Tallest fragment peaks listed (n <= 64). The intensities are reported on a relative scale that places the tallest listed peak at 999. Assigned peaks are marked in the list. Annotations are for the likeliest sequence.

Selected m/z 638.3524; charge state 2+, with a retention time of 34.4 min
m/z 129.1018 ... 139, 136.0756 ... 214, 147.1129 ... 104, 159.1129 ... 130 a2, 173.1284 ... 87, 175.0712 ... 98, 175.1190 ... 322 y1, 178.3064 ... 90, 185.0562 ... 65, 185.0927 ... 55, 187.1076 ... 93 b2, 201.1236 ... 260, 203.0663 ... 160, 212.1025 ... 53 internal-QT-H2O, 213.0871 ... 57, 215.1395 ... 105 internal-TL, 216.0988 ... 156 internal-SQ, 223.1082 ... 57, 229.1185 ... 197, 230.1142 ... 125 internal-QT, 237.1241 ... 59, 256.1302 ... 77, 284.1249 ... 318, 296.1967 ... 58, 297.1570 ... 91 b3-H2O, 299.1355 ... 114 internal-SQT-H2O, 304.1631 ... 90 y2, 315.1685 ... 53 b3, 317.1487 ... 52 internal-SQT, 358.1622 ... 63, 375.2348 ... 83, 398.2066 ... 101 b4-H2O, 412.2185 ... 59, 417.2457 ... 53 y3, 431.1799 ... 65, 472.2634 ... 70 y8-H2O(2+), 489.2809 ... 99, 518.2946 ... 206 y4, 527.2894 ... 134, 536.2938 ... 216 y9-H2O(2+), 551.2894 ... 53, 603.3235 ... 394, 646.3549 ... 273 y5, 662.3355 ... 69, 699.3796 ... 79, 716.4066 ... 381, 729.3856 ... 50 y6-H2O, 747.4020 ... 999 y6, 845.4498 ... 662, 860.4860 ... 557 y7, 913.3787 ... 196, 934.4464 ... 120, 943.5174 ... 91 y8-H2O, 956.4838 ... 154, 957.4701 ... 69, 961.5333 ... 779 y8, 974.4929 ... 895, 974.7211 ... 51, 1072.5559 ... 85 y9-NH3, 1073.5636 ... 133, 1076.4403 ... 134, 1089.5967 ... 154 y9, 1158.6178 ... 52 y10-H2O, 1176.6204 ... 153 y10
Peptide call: VSQTLTQTIER (99%)
Mods: none | Precursor mass error: +5.7 ppm | Cleavages seen: 10 of 10 | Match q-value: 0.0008

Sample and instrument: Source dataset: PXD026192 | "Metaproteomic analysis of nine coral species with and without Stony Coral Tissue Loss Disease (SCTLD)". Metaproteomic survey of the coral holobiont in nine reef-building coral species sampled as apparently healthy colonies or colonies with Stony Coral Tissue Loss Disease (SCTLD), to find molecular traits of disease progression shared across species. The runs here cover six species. Conditions of this sample: organism: Diploria labyrinthiformis; material: coral nubbin (tissue with skeleton). Cleaved with trypsin. MS/MS acquired on Orbitrap Fusion Lumos.